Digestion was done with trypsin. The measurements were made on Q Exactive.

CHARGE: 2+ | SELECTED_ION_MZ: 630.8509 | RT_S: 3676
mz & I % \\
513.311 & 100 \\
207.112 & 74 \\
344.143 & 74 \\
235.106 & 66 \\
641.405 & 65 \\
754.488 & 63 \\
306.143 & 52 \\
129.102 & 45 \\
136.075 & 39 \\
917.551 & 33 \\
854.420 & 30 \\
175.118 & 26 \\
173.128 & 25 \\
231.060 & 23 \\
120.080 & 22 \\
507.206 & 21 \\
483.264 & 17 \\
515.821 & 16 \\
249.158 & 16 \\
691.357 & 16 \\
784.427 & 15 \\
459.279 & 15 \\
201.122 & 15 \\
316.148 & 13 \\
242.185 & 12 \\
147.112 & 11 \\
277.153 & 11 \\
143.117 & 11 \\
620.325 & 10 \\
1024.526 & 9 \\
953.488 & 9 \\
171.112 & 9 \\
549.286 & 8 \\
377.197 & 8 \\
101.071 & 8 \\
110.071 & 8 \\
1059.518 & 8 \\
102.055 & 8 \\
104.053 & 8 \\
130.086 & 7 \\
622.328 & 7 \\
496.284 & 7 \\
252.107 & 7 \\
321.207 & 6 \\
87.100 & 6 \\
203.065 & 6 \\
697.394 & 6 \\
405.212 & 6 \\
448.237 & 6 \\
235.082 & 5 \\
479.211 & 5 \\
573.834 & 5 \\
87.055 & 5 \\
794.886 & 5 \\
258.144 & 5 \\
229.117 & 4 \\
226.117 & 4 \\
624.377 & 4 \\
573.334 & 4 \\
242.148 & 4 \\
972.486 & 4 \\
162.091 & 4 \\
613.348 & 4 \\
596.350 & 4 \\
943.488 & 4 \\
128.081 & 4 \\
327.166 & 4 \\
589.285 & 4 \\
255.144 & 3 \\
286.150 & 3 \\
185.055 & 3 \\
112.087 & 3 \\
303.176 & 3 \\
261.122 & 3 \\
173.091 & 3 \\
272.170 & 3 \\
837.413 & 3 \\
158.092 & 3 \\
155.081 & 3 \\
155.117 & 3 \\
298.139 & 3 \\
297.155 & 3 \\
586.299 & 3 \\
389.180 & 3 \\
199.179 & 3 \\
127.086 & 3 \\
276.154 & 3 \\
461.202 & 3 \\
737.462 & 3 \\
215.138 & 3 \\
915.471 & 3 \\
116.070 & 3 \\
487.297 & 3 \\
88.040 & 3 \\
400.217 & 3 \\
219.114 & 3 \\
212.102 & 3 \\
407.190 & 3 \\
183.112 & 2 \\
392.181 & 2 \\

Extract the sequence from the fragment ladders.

The precursor at m/z 630.8509, charge 2+, has a neutral mass of 1259.687 Da.

y series, read from the C-terminus, starting from water plus a proton (19.018):
y1 175.118: +156.100 = R
y2 303.176: +128.058 = Q
y4 513.311: +210.135 = possibly L/I + P (order not shown)
y5 641.405: +128.094 = K
y6 754.488: +113.083 = L/I
y7 917.551: +163.063 = Y
The last y ion falls 343.14 short of MH+, which corresponds to a gap, not read here

b ladder, read from the N-terminal end, beginning with a proton (1.007):
b2 231.060: +230.053 = perhaps D + D
b3 344.143: +113.083 = L/I
b4 507.206: +163.063 = Y

So far the sequence reads [230.053]LYLK[210.135]QR, with masses in place of the unread parts. Read L as L or I.

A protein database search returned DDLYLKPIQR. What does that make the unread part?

- DD: calculated 230.054, observed 230.053
- PI: calculated 210.137, observed 210.135
Peptide mass: 1259.687 Da (calculated).

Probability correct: 99%
Peak labels: a1 at 88.040, Imm-Q at 101.071, Imm-R-NH3 at 112.087, Imm-Y at 136.075, y1-NH3 at 158.092, y1 at 175.118, int DL-CO at 201.122, a2 at 203.065, int DL at 229.117, b2 at 231.060, int IQ at 242.148, int LK at 242.185, int LY-CO at 249.158, int LY at 277.153, y2-NH3 at 286.150, y2 at 303.176, a3 at 316.148, y5++ at 321.207, b3 at 344.143, int DLY at 392.181, y7++ at 459.279, a4 at 479.211, y4-NH3 at 496.284, b4 at 507.206, y4 at 513.311, y8++ at 515.821, y9++ at 573.334, y9++ M+1 at 573.834, precursor-NH3++ at 622.328, y5-NH3 at 624.377, y5 at 641.405, y6-NH3 at 737.462, y6 at 754.488, y7 at 917.551
Likely interfering peptide: SFAVYAATATEK, charge 2, m/z 629.82; its peaks: y1 at 147.112, b2 at 235.106, y2 at 276.154, b3 at 306.143, b4 at 405.212, y4 at 448.237, y5 at 549.286, y6 at 620.325, y7 at 691.357, y8 at 854.420, y9 at 953.488, y10 at 1024.526